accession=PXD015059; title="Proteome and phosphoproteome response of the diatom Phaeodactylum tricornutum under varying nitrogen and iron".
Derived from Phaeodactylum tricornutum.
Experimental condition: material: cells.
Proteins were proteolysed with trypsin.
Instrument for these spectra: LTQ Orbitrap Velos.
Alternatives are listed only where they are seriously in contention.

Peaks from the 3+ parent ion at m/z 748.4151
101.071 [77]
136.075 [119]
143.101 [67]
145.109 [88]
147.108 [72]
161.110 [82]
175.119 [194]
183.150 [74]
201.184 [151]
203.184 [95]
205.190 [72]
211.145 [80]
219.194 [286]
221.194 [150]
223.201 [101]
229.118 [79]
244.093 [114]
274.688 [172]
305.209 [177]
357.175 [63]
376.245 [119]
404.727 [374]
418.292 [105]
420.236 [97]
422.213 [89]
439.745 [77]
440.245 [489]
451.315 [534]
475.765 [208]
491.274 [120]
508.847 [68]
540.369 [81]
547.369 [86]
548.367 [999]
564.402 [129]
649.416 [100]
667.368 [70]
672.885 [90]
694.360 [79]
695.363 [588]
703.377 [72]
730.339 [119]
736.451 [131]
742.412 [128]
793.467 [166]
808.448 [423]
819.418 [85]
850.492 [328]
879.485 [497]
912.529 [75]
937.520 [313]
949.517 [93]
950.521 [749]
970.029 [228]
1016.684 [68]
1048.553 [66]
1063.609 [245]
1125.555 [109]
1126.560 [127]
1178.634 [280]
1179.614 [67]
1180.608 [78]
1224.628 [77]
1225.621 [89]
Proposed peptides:
- (itraq8)-ADGFIAALDQSGGSTPK(itraq8), 0.99
Modifications: an iTRAQ 8-plex tag on the N-terminus and an iTRAQ 8-plex tag on K17
Calculated mass: 2242.2055 Da
Matched intensity: 58%
Backbone bonds with an ion: 15 of 16
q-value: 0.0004
Observed mass: 2242.223 Da
Residues the ladder does not order: G3-F4
Peak assignments: imm. Q 101.071, int LD 229.118, int DQ 244.093, y2^2 274.688, tag ion 305.209, int LDQ 357.175, b1 376.245, y1 451.315, b2 491.274, y2 548.367, y3 649.416, a4 667.368, b4 695.363, y4 736.451, p-18^3 742.412, y5 793.467, b5 808.448, y6 850.492, b6 879.485, y7 937.520, b7 950.521, y8-17 1048.553, b8 1063.609, b9 1178.634, y9 1180.608